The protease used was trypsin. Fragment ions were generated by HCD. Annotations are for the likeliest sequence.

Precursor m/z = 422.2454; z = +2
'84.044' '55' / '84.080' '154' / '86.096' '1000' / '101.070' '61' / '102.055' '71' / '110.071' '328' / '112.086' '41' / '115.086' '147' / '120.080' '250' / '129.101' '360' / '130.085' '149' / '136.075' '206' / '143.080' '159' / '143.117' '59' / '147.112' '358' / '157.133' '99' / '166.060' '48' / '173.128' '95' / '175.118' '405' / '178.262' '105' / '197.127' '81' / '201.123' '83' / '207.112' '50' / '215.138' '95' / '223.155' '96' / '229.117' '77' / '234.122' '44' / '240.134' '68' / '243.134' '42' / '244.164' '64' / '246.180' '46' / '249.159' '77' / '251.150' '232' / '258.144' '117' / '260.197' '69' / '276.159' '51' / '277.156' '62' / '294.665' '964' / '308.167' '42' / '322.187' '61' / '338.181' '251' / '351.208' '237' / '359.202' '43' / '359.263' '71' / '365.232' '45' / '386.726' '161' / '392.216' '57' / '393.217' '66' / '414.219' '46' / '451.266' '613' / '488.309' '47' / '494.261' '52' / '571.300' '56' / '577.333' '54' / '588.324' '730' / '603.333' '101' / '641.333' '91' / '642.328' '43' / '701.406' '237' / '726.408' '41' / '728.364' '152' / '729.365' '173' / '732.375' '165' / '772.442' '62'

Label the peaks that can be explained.
| m/z | ion |
|---|---|
| 175.118 | y1 +R |
| 338.181 | y2 +Y |
| 451.266 | y3 +L |
| 588.324 | y4 +H |
| 294.665 | y4^2 |
| 701.406 | y5 +L |
| 351.208 | y5^2 |
| 772.442 | y6 +A |
| 386.726 | y6^2 |
| 143.080 | b2 +AA |
| 571.300 | y4-17 |
| 115.086 | a2 |
| 223.155 | internal LH-28 |
| 249.159 | internal LY-28 |
| 251.150 | internal LH |
| 277.156 | internal LY |
| 322.187 | internal ALH |
| 86.096 | imm. L/I |
| 110.071 | imm. H |
| 112.086 | imm. R-17 |
| 136.075 | imm. Y |

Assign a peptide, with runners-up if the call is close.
{"AALHLYR": "high"}